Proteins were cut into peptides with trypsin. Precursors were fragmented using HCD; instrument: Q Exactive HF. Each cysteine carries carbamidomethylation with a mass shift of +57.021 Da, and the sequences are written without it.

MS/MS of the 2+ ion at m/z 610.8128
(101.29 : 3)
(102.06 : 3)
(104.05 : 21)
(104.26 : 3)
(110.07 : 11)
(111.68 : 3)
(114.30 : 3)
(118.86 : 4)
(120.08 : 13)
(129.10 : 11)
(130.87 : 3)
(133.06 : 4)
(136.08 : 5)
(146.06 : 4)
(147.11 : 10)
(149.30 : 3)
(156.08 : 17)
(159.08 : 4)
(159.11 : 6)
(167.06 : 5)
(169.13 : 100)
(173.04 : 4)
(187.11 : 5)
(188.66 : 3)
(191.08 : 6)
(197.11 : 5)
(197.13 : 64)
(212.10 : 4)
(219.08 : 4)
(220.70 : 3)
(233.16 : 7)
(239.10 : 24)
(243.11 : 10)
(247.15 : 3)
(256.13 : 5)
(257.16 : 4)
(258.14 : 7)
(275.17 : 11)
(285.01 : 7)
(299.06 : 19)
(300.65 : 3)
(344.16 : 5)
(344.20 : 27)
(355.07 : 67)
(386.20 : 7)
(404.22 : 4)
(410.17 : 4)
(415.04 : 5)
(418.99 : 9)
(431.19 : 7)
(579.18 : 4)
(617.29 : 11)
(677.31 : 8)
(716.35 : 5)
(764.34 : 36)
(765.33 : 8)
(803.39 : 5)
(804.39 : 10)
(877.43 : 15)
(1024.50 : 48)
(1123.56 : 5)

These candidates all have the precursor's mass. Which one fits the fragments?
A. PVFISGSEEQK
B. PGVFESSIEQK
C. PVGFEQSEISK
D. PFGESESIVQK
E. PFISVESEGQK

A, sequence PVFISGSEEQK. Matches (b and y ions) = 10 for A, 5 for B, 4 for C, 4 for D and 4 for E.

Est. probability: 0.99
Peak labels: 147.11 y1, 275.17 y2, 404.22 y3, 677.31 y6, 764.34 y7, 877.43 y8, 1024.50 y9, 1123.56 y10, 197.13 b2, 344.20 b3, 129.10 y1-H2O, 257.16 y2-H2O, 258.14 y2-NH3, 386.20 y3-H2O, 169.13 a2, 247.15 internal VF, 102.06 imm(E), 120.08 imm(F)